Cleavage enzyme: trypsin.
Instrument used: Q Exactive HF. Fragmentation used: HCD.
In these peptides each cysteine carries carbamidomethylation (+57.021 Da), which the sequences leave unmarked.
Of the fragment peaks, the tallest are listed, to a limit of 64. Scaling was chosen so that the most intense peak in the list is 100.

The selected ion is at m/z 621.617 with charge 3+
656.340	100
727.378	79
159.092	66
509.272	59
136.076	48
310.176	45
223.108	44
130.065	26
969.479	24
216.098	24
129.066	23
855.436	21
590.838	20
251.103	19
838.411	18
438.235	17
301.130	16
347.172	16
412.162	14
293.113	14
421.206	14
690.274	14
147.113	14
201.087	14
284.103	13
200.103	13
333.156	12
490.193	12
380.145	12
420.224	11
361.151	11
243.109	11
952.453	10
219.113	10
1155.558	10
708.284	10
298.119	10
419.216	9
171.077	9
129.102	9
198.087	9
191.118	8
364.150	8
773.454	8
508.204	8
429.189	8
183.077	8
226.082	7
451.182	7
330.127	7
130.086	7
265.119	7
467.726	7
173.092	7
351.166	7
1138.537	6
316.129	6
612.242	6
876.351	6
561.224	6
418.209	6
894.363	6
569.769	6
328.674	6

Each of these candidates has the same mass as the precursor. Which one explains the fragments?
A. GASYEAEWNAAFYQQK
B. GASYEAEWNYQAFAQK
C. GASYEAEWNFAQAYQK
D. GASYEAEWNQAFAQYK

D (GASYEAEWNQAFAQYK). b and y ions matched in the spectrum: 9 for A, 9 for B, 11 for C and 15 for D.

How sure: near certain, 99%
Peak assignments:
  147.113 y1
  310.176 y2
  438.235 y3
  509.272 y4
  656.340 y5
  328.674 y5^2
  727.378 y6
  855.436 y7
  969.479 y8
  1155.558 y9
  129.066 b2
  216.098 b3
  508.204 b5
  708.284 b7
  894.363 b8
  129.102 y1-H2O
  130.086 y1-NH3
  420.224 y3-H2O
  421.206 y3-NH3
  838.411 y7-NH3
  952.453 y8-NH3
  1138.537 y9-NH3
  569.769 y9-NH3^2
  198.087 b3-H2O
  361.151 b4-H2O
  490.193 b5-H2O
  690.274 b7-H2O
  876.351 b8-H2O
  173.092 internal-EA-CO
  183.077 internal-EA-H2O
  191.118 internal-AF-CO
  200.103 internal-QA
  201.087 internal-EA
  219.113 internal-AF
  223.108 internal-SY-CO
  243.109 internal-NQ
  251.103 internal-SY
  265.119 internal-YE-CO
  293.113 internal-YE
  298.119 internal-EW-H2O
  301.130 internal-WN
  316.129 internal-EW
  330.127 internal-EAE
  347.172 internal-QAF
  364.150 internal-YEA
  380.145 internal-SYE
  418.209 internal-QAFA
  429.189 internal-WNQ
  451.182 internal-ASYE
  136.076 imm. Y
  159.092 imm. W